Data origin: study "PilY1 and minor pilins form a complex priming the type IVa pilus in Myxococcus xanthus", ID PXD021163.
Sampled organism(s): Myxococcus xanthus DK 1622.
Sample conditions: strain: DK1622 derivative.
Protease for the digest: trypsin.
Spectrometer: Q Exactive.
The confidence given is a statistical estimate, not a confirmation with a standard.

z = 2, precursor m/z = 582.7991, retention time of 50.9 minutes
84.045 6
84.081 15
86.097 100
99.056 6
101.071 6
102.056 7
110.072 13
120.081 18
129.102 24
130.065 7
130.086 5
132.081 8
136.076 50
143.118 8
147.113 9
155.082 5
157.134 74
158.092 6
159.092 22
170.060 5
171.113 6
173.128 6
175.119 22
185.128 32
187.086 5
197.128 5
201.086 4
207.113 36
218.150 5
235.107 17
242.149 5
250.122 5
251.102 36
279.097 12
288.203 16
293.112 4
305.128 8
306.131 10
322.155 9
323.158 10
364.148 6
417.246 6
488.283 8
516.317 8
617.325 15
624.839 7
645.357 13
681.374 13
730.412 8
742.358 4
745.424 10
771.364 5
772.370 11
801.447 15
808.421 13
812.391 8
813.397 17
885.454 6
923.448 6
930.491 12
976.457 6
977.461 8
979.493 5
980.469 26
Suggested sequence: AYEALEAELR - 0.99
Monoisotopic mass: 1163.5823 Da; Explained intensity: 37%; Bond coverage: 8 of 9; From protein: Response regulator (MXAN_2671, Q1D8Y3); Position in protein: 177-186; Stretches of unproven order: A1-Y2
Annotation:
84.045 6 imm E-H2O
84.081 15 ?
86.097 100 imm L/I
99.056 6 ?
101.071 6 ?
102.056 7 imm E
110.072 13 ?
120.081 18 ?
129.102 24 ?
130.065 7 ?
130.086 5 ?
132.081 8 ?
136.076 50 imm Y
143.118 8 ?
147.113 9 ?
155.082 5 ?
157.134 74 ?
158.092 6 y(1)-NH3
159.092 22 ?
170.060 5 ?
171.113 6 ?
173.128 6 ?
175.119 22 y(1)
185.128 32 ?
187.086 5 ?
197.128 5 ?
201.086 4 ?
207.113 36 a(2)
218.150 5 ?
235.107 17 b(2)
242.149 5 ?
250.122 5 ?
251.102 36 ?
279.097 12 ?
288.203 16 y(2)
293.112 4 ?
305.128 8 ?
306.131 10 ?
322.155 9 ?
323.158 10 ?
364.148 6 b(3)
417.246 6 y(3)
488.283 8 y(4)
516.317 8 ?
617.325 15 y(5)
624.839 7 ?
645.357 13 ?
681.374 13 ?
730.412 8 y(6)
742.358 4 ?
745.424 10 ?
771.364 5 ?
772.370 11 ?
801.447 15 y(7)
808.421 13 ?
812.391 8 ?
813.397 17 ?
885.454 6 ?
923.448 6 ?
930.491 12 y(8)
976.457 6 ?
977.461 8 ?
979.493 5 ?
980.469 26 ?